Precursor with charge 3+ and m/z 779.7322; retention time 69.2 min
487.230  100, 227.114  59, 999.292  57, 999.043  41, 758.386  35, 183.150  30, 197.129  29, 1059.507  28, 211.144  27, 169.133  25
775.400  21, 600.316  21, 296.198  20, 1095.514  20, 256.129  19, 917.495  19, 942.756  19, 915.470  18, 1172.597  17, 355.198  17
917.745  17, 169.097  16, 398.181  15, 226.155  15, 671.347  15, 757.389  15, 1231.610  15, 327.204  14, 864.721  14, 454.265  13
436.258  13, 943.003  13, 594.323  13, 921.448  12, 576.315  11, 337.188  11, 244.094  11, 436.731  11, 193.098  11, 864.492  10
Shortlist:
1. SAPVVSAYSAPIVSSYSALPYHA: confident
Modified residues: none
Formula: C108H161N25O33
Calculated mass: 2336.1689 Da
Share of listed intensity explained: 63%
Bonds covered: 11 of 22
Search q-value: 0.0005
Taxon: Hermetia illucens
Order taken from the database: S1-P3, S6-Y8, S9-V13, P20-Y21, H22-A23
Peak annotations: 227.114 = y2, 487.230 = y4, 600.316 = y5, 671.347 = y6, 758.386 = y7, 921.448 = y8, 1095.514 = y10, 256.129 = b3, 355.198 = b4, 454.265 = b5, 775.400 = b8, 337.188 = b4-H2O, 436.258 = b5-H2O, 594.323 = b7-H2O, 757.389 = b8-H2O, 327.204 = a4, 169.097 = int. AP, 169.133 = int. PV-CO, 183.150 = int. PI-CO, 197.129 = int. PV, 211.144 = int. PI, 296.198 = int. PVV, 398.181 = int. PYH

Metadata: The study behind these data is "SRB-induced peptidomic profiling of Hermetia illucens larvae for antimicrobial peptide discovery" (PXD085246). The sample under study is from Hermetia illucens. Conditions of this sample: material: whole larvae; time: fifth-instar larvae, 24 h after challenge; treatment: untreated control; extract: 8 M urea lysate, ultrafiltration filtrate (peptides). No protease digestion was performed before the peptides were measured. Run on Q Exactive HF-X, fragmented with HCD.